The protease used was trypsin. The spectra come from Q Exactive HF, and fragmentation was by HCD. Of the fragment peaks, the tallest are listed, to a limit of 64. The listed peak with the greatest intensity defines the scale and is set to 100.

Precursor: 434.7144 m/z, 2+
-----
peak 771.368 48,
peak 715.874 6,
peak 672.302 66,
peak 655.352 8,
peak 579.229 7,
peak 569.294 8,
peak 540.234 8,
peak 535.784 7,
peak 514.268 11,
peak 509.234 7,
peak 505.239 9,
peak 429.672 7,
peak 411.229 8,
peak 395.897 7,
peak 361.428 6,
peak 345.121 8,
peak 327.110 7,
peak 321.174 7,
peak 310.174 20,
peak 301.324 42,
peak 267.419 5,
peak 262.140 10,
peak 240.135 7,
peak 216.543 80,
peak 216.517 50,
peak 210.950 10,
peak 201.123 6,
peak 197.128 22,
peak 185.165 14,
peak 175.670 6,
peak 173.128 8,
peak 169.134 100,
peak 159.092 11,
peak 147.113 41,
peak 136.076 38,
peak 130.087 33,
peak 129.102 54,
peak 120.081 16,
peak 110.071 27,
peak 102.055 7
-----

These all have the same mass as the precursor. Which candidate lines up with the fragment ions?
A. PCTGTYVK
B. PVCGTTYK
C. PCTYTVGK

Option B, PVCGTTYK. Series b and y, matched ions: 2 for A, 7 for B and 2 for C.

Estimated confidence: near certain, 99%
Fragment matches: 129.102 is y1-H2O, 130.087 is y1-NH3, 136.076 is Imm-Y, 147.113 is y1, 169.134 is a2, 197.128 is b2, 310.174 is y2, 411.229 is y3, 569.294 is y5, 672.302 is y6, 771.368 is y7